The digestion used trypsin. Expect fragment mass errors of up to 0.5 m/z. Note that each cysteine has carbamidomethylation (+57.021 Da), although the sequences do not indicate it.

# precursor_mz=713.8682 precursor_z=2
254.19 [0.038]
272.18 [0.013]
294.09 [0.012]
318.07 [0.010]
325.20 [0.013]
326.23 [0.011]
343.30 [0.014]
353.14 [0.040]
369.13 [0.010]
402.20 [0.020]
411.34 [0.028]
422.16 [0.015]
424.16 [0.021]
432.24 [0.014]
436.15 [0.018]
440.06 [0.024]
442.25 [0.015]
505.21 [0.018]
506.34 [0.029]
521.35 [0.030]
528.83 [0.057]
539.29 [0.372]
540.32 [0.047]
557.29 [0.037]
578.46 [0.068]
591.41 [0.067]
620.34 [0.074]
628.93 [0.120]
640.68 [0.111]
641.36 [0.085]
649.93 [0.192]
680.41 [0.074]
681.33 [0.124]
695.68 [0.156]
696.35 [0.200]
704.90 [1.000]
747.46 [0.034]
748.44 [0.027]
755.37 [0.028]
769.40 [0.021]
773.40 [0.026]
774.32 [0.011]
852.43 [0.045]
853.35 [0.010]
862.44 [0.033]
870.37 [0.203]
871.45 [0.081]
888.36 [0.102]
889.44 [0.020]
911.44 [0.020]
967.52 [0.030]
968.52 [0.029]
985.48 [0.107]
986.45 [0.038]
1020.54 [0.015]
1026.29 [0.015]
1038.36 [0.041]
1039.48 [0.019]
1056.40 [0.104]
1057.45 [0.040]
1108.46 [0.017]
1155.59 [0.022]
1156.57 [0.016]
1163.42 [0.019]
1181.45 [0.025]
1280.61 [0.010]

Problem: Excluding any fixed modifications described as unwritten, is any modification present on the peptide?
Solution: None.

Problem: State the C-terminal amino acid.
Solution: K, lysine.

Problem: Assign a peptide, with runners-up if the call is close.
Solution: {"VATVADTDDHRVK": 0.99}

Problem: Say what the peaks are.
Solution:
| m/z | ion |
|---|---|
| 254.19 | b3-H2O |
| 353.14 | b4-H2O |
| 402.20 | y3 |
| 424.16 | b5-H2O |
| 442.25 | b5 |
| 521.35 | y4-H2O |
| 528.83 | y9++ |
| 539.29 | y4 |
| 540.32 | y4 isotope |
| 557.29 | b6 |
| 578.46 | y10++ |
| 628.93 | y11++ |
| 640.68 | b12++ |
| 704.90 | precursor-H2O++ |
| 755.37 | b8-H2O |
| 769.40 | y6 |
| 773.40 | b8 |
| 774.32 | b8 isotope |
| 852.43 | y7-H2O |
| 870.37 | y7 |
| 871.45 | y7 isotope |
| 888.36 | b9 |
| 889.44 | b9 isotope |
| 967.52 | y8-H2O |
| 985.48 | y8 |
| 986.45 | y8 isotope |
| 1038.36 | y9-H2O |
| 1056.40 | y9 |
| 1057.45 | y9 isotope |
| 1155.59 | y10 |
| 1156.57 | y10 isotope |
| 1181.45 | b11 |
| 1280.61 | b12 |

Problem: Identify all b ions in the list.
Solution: b5, b6, b8, b9, b11 and b12.

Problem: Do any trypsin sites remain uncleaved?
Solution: 1 missed, following R11.

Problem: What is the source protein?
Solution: Lethal(3)malignant brain tumor-like protein 3 (L3MBTL3, Q96JM7), residues 494 to 506.